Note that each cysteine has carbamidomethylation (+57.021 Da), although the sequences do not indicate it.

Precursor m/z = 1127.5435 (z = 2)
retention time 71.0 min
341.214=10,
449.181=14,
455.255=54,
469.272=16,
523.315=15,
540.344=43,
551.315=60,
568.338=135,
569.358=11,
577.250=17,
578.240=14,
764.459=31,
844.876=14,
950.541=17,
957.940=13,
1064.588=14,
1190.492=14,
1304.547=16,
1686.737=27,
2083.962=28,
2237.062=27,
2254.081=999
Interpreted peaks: 449.181 (y3), 577.250 (y4), 1190.492 (y9), 2083.962 (y17), 341.214 (b4), 455.255 (b5), 1064.588 (b10)
Candidates, best first:
  GIAVNVPVWQPENCIQCNR (prob. 90%)
Molecular formula: C96H152N30O29S2
Precursor mass error: -2.6 ppm
Explained intensity: 10%

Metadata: For digestion, trypsin was used.